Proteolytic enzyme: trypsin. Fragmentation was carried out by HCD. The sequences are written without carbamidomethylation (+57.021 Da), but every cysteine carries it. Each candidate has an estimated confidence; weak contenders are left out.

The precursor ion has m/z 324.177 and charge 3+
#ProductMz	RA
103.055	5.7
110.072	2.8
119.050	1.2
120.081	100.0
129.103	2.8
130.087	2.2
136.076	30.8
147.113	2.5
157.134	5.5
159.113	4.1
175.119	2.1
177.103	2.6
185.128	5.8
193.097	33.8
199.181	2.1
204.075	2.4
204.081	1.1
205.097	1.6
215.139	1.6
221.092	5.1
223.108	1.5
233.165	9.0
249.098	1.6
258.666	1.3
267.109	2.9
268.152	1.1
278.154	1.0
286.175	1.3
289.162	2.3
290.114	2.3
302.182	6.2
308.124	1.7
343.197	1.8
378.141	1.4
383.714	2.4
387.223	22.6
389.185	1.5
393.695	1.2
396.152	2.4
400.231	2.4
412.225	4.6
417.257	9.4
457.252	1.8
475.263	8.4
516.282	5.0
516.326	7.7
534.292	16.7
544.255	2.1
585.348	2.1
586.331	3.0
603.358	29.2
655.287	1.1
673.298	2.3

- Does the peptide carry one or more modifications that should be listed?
  No modifications to list.

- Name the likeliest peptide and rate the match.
  #1 FGYSVNRK: 99%

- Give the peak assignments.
  m/z 147.113: y1
m/z 417.257: y3
m/z 516.326: y4
m/z 258.666: y4(2+)
m/z 603.358: y5
m/z 302.182: y5(2+)
m/z 383.714: y6(2+)
m/z 412.225: y7(2+)
m/z 205.097: b2
m/z 129.103: y1-H2O
m/z 130.087: y1-NH3
m/z 400.231: y3-NH3
m/z 585.348: y5-H2O
m/z 586.331: y5-NH3
m/z 177.103: a2
m/z 193.097: int. GY-CO
m/z 221.092: int. GY
m/z 290.114: int. GYS-H2O
m/z 308.124: int. GYS
m/z 457.252: int. SVNR
m/z 120.081: imm. F
m/z 136.076: imm. Y

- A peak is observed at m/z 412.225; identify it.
  For m/z 412.225, the assignment is y7(2+): the last 7 residues (GYSVNRK), charge 2+.

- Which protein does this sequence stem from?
  Nucleolar protein 16 (NOP16, Q9Y3C1), residues 13 to 20.